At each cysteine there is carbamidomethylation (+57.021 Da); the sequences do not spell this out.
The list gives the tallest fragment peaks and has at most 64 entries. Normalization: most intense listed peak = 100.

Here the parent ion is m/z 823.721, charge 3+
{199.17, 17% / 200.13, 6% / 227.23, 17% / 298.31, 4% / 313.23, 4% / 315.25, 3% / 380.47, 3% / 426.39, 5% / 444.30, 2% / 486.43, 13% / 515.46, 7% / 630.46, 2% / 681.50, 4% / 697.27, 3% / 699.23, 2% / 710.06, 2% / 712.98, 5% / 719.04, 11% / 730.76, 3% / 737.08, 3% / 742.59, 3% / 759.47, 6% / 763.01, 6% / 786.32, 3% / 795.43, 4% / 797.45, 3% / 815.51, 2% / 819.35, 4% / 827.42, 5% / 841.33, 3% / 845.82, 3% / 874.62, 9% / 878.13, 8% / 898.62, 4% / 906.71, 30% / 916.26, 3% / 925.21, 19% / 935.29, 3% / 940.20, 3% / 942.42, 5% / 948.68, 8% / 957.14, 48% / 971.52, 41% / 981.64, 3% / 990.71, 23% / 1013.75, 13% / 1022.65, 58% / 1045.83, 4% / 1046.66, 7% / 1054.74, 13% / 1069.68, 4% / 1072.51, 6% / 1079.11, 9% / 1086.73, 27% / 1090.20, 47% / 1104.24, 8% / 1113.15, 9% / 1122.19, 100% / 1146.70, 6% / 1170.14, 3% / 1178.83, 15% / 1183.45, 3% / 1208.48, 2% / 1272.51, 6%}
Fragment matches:
  444.30 y3
  515.46 y4
  630.46 y5
  759.47 y6
  380.47 y6++
  874.62 y7
  971.52 y8
  486.43 y8++
  681.50 y11++
  763.01 y12++
  827.42 y13++
  878.13 y14++
  906.71 y15++
  957.14 y16++
  1022.65 y17++
  1122.19 y19++
  1178.83 y20++
  227.23 b2
  298.31 b3
  1113.15 y19-H2O++
  199.17 a2
  1013.75 b18++ or y17-H2O++
  1086.73 y9 or y18++
Ranked matches: {"ILAQMTGTEYM[Oxidation]QDPDEDALRR": "almost certain"}
Modifications: oxidation on M11
Elemental formula: C102H165N29O38S2
Calculated monoisotopic mass: 2468.1312 Da
Intensity explained: 63%
Bond coverage: 16 of 20
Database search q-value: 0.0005
Organism: Pogona vitticeps
Neutral mass: 2468.141 Da
Stretches of unproven order: M11-D13, L19-R21

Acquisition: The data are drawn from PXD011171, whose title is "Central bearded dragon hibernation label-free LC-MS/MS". Species of origin: Pogona vitticeps. The study profiles transcriptome and proteome changes across the hibernation season in a reptile, the central bearded dragon. Brain, heart and skeletal muscle were taken from three male animals per time point; proteomics compared late hibernation with 2 months post-arousal using label-free quantification. Digestion: trypsin. Measured on Orbitrap Fusion Lumos. Fragment tolerance: 0.5 m/z.